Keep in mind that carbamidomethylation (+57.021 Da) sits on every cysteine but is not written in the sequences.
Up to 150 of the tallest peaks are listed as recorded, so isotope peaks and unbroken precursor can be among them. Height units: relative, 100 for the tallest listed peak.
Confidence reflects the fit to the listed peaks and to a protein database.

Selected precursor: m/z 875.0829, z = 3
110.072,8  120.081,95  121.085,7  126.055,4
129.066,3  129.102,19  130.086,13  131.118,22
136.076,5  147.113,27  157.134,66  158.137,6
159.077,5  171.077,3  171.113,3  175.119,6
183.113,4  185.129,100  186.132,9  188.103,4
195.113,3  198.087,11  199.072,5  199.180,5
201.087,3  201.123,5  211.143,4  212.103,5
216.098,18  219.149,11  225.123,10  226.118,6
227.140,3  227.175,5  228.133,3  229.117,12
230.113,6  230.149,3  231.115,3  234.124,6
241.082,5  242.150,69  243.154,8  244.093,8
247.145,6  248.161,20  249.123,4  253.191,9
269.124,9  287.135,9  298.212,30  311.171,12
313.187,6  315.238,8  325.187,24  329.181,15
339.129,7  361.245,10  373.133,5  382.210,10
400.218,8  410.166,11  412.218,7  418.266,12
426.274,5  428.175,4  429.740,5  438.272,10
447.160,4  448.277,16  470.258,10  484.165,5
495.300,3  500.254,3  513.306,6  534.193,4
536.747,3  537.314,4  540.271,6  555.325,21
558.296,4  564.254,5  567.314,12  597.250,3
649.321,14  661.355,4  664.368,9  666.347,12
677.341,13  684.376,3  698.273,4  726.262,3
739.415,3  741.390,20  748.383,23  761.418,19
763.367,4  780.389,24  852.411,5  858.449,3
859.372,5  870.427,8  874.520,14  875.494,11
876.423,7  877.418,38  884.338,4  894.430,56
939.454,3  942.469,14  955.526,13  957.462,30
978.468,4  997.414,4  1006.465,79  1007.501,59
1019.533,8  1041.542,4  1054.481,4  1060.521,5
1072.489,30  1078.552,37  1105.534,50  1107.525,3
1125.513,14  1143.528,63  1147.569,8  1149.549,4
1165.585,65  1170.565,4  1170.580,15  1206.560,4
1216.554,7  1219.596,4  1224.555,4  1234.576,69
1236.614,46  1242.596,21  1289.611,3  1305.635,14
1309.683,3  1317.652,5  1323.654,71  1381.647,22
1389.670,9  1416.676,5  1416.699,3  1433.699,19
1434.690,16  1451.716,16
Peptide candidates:
#1 RPYM[Oxidation]LAEEVEFVADSEGEHGTLK (99%)
Modifications: oxidation on M4
Error: -0.1 ppm
Matched intensity: 36%
Cleavages seen: 17 of 22
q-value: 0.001
From protein: Pre-rRNA-processing protein TSR1 homolog (LOC118262148, A0A9R0E2N4)
Location: 249-271
Neutral mass: 2622.227 Da
Order taken from the database: R1-M4, G17-E18, T21-L22
Fragment assignments: H immonium at 110.07 | F immonium at 120.08 | F immonium isotope at 121.09 | y1-H2O at 129.10 | y1-NH3 at 130.09 | Y immonium at 136.08 | y1 at 147.11 | y4-NH3++ at 201.12 | y3 at 361.25 | y4 at 418.27 | y10++ at 536.75 | y5-H2O at 537.31 | y5 at 555.33 | b4 at 564.25 | b5 at 677.34 | y7 at 741.39 | b6 at 748.38 | y8 at 870.43 | b7 at 877.42 | y9-H2O at 939.45 | b8-CH4SO at 942.47 | y9 at 957.46 | a8 at 978.47 | b8 at 1006.47 | b9-CH4SO at 1041.54 | y10-H2O at 1054.48 | y10 at 1072.49 | b9 at 1105.53 | y11-H2O at 1125.51 | y11 at 1143.53 | b10-CH4SO at 1170.58 | b10 at 1234.58 | y12 at 1242.60 | b11-CH4SO at 1317.65 | b11 at 1381.65 | y13 at 1389.67

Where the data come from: The study's record names Spodoptera frugiperda and Trichoplusia ni. Experimental condition: strain: Sf21; material: cells; extract: tryptic peptides, high pH reversed-phase prefractionated; method: MaxQuant Andromeda peak list, HCD FTMS. Digestion: trypsin. Processing: isotope clusters collapsed and converted to charge 1; other peaks left as measured.